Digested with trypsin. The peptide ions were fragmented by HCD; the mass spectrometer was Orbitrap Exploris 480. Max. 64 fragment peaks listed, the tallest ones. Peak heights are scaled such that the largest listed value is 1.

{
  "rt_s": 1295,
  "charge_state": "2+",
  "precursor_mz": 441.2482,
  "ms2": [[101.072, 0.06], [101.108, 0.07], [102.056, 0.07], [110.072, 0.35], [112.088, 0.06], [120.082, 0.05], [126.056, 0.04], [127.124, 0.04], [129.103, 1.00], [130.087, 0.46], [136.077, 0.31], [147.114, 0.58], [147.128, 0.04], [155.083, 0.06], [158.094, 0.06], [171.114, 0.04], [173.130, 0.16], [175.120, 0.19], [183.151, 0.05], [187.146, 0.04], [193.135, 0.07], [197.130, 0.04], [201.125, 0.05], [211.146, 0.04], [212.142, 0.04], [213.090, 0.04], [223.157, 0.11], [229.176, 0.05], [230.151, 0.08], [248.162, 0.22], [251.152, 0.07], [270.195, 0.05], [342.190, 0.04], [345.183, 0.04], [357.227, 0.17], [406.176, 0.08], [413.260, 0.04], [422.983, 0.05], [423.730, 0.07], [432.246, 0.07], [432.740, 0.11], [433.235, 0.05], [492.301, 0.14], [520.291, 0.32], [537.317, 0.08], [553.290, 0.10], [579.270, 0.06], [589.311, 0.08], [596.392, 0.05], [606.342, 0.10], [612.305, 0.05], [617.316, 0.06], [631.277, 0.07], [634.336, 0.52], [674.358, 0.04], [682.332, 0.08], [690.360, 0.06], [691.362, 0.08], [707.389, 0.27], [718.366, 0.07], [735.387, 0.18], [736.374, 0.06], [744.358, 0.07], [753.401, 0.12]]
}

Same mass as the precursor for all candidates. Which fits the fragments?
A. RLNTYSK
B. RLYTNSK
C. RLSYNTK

RLSYNTK, labeled C. Per candidate, the matched b and y ions number 4 for A, 4 for B and 8 for C.

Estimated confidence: confident
Peaks accounted for:
147.114 y1
248.162 y2
612.305 y5
270.195 b2
357.227 b3
520.291 b4
634.336 b5
735.387 b6
129.103 y1-H2O
130.087 y1-NH3
230.151 y2-H2O
345.183 y3-NH3
606.342 a5
707.389 a6
432.246 prec-H2O(2+)
432.740 prec-NH3(2+)
173.130 internal-LS-CO
201.125 internal-LS
101.108 imm. K
112.088 imm. R-NH3
136.077 imm. Y